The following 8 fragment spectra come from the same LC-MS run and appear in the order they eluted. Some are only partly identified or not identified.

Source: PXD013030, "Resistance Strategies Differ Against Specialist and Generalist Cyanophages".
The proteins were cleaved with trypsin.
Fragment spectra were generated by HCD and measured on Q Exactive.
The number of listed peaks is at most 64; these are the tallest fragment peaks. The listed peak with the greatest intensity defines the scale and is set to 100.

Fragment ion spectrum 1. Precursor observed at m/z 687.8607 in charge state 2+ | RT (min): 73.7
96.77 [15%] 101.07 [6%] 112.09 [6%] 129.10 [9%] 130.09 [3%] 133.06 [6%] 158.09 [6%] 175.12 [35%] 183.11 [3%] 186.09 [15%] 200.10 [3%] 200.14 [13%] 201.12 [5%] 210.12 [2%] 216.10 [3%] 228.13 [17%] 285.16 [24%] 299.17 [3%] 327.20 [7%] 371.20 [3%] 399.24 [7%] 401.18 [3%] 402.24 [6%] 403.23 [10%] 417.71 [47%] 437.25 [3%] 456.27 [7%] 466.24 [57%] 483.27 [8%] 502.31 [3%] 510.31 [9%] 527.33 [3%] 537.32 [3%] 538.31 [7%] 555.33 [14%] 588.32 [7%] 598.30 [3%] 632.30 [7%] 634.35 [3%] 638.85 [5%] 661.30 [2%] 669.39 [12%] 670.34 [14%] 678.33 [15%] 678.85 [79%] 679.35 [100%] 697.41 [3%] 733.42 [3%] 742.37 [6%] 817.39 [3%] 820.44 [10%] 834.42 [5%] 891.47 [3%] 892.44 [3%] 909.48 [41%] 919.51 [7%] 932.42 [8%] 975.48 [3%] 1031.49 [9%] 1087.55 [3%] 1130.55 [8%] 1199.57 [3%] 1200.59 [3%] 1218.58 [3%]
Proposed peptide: QVVVDRPDYAGR 99%
Mass error: +1.2 ppm
Share of listed intensity explained: 63%
Bond coverage: 6 of 11
Fragment matches: y_1 at 175.12; y_4 at 466.24; y_7 at 834.42; y_7++ at 417.71; b_2 at 228.13; b_3 at 327.20; b_6 at 697.41; b_8 at 909.48; b_11 at 1200.59; y_1-NH3 at 158.09; y_6-NH3 at 661.30; y_7-NH3 at 817.39; y_8-NH3 at 932.42; y_9-NH3 at 1031.49; y_10-NH3 at 1130.55; b_2-H2O at 210.12; b_8-H2O at 891.47; b_8-NH3 at 892.44; a_1 at 101.07; a_2 at 200.14; precursor-H2O++ at 678.85; precursor-NH3++ at 679.35; Imm-R-NH3 at 112.09

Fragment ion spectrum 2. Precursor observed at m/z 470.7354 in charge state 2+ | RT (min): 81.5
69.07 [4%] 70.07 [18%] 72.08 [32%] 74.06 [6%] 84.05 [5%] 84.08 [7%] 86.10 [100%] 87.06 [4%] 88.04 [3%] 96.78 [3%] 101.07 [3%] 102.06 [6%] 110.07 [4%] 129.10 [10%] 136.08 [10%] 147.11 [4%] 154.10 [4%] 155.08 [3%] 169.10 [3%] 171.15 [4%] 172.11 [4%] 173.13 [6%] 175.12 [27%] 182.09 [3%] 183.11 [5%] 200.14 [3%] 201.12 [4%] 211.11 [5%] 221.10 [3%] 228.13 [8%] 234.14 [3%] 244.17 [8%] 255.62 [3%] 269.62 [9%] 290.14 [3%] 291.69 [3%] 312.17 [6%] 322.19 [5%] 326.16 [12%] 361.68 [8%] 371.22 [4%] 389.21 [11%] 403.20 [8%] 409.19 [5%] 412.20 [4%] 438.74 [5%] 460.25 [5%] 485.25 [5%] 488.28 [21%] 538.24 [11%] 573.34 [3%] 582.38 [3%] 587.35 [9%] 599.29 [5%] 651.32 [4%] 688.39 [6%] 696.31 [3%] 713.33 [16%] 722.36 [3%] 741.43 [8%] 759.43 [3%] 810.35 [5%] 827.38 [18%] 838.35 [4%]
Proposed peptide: INNNYFR 99%
Mass error: -0.0 ppm
Share of listed intensity explained: 40%
Bond coverage: 6 of 6
Termini: one end was not made by the enzyme
Fragment matches: y_1 at 175.12; y_2 at 322.19; y_3 at 485.25; y_4 at 599.29; y_5 at 713.33; y_6 at 827.38; b_2 at 228.13; y_5-NH3 at 696.31; y_6-NH3 at 810.35; b_2-NH3 at 211.11; a_2 at 200.14; Imm-L/I at 86.10; Imm-N at 87.06; Imm-Y at 136.08

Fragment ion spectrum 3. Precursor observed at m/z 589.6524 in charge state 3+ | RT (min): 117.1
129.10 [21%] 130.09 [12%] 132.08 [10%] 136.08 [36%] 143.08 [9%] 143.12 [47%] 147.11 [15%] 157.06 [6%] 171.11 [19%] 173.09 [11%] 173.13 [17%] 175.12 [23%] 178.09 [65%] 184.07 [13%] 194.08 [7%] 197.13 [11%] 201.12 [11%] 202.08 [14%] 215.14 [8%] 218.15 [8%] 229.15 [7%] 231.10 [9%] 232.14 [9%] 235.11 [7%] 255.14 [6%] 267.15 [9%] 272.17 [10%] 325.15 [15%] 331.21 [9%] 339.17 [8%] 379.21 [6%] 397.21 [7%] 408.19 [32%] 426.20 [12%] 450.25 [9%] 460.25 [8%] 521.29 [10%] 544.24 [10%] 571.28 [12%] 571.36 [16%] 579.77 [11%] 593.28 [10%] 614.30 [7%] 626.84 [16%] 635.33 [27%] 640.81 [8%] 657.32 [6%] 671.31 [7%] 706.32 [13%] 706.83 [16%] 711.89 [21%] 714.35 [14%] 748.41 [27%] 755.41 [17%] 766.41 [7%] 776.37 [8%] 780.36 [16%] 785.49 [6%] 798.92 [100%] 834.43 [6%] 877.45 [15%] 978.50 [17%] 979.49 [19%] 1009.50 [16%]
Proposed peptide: AVSSGLGRPEVEAELPR 90%
Mass error: +1.8 ppm
Share of listed intensity explained: 26%
Bond coverage: 6 of 16
Termini: one end was not made by the enzyme
Fragment matches: y_1 at 175.12; y_2 at 272.17; y_11++ at 626.84; y_13++ at 711.89; y_14++ at 755.41; y_15++ at 798.92; b_2 at 171.11; y_2-NH3 at 255.14; a_2 at 143.12

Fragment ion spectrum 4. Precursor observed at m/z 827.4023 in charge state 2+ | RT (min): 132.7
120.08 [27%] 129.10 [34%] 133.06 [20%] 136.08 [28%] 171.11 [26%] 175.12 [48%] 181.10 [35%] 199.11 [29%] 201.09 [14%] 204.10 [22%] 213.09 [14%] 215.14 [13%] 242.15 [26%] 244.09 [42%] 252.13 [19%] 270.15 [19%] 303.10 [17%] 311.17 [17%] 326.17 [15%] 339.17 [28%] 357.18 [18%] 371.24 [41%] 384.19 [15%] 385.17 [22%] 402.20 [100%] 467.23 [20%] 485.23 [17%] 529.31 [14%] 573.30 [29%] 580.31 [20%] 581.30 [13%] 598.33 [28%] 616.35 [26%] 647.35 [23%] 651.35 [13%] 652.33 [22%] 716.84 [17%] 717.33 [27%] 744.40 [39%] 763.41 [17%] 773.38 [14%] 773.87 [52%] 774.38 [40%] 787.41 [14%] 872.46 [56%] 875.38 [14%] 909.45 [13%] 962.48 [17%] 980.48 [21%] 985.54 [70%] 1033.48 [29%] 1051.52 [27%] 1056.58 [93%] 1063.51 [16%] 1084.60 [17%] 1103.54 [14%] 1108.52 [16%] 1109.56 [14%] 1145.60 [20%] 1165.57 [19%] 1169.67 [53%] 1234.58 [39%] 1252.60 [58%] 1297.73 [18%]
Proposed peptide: EAPVHLFDAAGGSPTAN 90%
Mass error: +6.4 ppm
Share of listed intensity explained: 27%
Bond coverage: 9 of 16
Termini: one end was not made by the enzyme
Fragment matches: y_1 at 133.06; y_2 at 204.10; y_4 at 402.20; b_2 at 201.09; b_6 at 647.35; b_8 at 909.45; b_9 at 980.48; b_10 at 1051.52; b_12 at 1165.57; b_13 at 1252.60; y_4-H2O at 384.19; y_4-NH3 at 385.17; b_9-H2O at 962.48; b_13-H2O at 1234.58; a_3 at 270.15; int(SPTA) at 357.18; Imm-F at 120.08

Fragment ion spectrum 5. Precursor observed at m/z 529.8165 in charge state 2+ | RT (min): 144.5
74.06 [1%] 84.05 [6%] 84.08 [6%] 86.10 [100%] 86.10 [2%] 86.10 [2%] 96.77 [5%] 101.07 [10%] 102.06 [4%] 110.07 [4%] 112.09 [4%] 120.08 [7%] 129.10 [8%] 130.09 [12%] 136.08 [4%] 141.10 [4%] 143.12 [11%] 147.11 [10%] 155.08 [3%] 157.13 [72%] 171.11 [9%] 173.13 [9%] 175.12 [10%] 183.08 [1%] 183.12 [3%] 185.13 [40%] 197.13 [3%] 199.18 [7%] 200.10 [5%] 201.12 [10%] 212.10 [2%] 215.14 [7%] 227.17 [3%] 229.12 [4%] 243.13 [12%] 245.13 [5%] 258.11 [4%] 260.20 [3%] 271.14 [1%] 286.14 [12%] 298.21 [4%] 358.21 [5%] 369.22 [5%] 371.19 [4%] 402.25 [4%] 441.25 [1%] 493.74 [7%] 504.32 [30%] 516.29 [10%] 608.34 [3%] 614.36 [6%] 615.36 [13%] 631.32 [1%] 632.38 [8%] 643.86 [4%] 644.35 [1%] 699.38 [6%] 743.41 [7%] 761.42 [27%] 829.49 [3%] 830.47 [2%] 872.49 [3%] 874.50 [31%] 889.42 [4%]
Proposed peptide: ALLEQPFIK 99%
Mass error: +1.2 ppm
Share of listed intensity explained: 69%
Bond coverage: 5 of 8
Termini: one end was not made by the enzyme
Fragment matches: y_1 at 147.11; y_2 at 260.20; y_4 at 504.32; y_6 at 761.42; y_7 at 874.50; b_2 at 185.13; b_3 at 298.21; y_1-H2O at 129.10; y_1-NH3 at 130.09; y_6-H2O at 743.41; a_2 at 157.13; int(LL-CO) at 199.18; int(LE-CO) at 215.14; int(LL) at 227.17; int(LE) at 243.13; int(PF) at 245.13; int(EQ) at 258.11; int(PFI) at 358.21; int(LEQ) at 371.19; Imm-E-H2O at 84.05; Imm-K-NH3 at 84.08; Imm-L/I at 86.10; Imm-Q at 101.07; Imm-E at 102.06; Imm-F at 120.08

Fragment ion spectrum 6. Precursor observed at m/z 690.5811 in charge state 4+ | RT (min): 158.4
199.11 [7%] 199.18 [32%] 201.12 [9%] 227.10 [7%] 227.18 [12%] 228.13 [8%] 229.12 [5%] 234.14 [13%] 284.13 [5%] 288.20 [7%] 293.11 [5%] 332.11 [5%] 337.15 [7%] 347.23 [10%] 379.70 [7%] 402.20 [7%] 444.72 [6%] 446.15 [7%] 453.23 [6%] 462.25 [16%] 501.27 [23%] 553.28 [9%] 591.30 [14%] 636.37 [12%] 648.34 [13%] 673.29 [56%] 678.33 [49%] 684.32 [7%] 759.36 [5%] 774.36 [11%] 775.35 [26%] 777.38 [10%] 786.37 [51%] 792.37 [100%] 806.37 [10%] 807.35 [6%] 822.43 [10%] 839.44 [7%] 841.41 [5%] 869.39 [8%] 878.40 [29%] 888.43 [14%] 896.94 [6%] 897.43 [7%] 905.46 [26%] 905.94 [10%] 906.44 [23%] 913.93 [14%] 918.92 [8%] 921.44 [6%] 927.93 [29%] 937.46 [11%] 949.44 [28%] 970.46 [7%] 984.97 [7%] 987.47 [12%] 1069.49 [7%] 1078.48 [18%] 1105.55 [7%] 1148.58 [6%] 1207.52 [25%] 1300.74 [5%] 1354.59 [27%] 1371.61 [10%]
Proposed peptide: not identified

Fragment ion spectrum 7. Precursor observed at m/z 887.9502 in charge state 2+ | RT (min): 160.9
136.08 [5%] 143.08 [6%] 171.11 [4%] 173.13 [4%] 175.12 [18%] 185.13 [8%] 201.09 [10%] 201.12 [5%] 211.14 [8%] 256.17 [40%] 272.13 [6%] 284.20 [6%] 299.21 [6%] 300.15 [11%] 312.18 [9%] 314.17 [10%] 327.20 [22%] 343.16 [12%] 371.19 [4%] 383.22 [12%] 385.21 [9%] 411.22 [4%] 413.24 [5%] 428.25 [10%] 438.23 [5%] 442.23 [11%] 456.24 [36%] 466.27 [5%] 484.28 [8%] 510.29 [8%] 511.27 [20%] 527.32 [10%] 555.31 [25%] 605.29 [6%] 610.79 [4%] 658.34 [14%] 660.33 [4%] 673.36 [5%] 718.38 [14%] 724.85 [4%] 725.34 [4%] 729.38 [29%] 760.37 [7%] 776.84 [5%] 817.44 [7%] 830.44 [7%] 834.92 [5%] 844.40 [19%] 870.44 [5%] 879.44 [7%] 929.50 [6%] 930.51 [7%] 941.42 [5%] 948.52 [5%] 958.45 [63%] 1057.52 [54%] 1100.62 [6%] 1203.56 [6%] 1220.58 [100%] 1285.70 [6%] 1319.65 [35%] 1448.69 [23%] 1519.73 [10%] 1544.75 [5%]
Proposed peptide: AALAEVYVNDAFGAAHR 99%
Mass error: +3.4 ppm
Share of listed intensity explained: 82%
Bond coverage: 14 of 16
Termini: one end was not made by the enzyme
Fragment matches: y_1 at 175.12; y_2 at 312.18; y_3 at 383.22; y_5 at 511.27; y_6 at 658.34; y_7 at 729.38; y_8 at 844.40; y_9 at 958.45; y_10 at 1057.52; y_11 at 1220.58; y_11++ at 610.79; y_12 at 1319.65; y_12++ at 660.33; y_13 at 1448.69; y_13++ at 724.85; y_14 at 1519.73; y_14++ at 760.37; b_2 at 143.08; b_3 at 256.17; b_4 at 327.20; b_5 at 456.24; b_6 at 555.31; b_7 at 718.38; b_8 at 817.44; y_9-NH3 at 941.42; y_11-NH3 at 1203.56; b_5-H2O at 438.23; a_4 at 299.21; a_5 at 428.25; a_6 at 527.32; precursor-NH3++ at 879.44; int(AL) at 185.13; int(AE) at 201.09; int(AEV) at 300.15; int(LAE) at 314.17; int(ALAE) at 385.21; int(LAEV) at 413.24; Imm-Y at 136.08; y_13++ 13C at 725.34

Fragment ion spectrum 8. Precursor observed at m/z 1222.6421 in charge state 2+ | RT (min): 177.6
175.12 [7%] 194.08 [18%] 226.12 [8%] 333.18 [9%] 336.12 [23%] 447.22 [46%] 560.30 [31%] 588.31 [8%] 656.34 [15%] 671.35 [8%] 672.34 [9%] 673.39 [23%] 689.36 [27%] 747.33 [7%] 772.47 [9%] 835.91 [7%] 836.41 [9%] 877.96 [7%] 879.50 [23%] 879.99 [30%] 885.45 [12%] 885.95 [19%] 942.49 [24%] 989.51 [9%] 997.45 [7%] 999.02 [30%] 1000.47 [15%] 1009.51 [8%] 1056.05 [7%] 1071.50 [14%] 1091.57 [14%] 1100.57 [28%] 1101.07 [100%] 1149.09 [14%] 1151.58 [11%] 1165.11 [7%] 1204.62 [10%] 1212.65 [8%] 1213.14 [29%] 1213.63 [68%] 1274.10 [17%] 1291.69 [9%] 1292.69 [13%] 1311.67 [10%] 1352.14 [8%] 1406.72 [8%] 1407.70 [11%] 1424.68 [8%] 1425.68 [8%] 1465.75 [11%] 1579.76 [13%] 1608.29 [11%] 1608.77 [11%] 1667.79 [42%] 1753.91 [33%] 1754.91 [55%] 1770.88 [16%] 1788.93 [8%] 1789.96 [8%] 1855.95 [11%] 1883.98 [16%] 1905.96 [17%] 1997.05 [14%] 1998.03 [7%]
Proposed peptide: NKPTFTPHLDTGDFVIVVNAEK at M+2 85%; else NKPTFTPHLDTGDFVVIVNAEK at M+2 5%
The order of two neighbouring residues is in doubt.
Share of listed intensity explained: 38%
Bond coverage: 8 of 21
Fragment matches (first sequence): y_5 at 560.30; y_12 at 1291.69; y_13 at 1406.72; y_16 at 1753.91; y_20++ at 1100.57; b_5 at 588.31; b_6 at 689.36; b_10 at 1151.58; b_13 at 1424.68; b_15++ at 835.91; b_2-NH3 at 226.12; b_6-H2O at 671.35; int(PTFT) at 447.22; b_6-H2O 13C at 672.34; b_15++ 13C at 836.41; y_20++ 13C at 1101.07; y_12 13C at 1292.69; b_13 13C at 1425.68; y_16 13C at 1754.91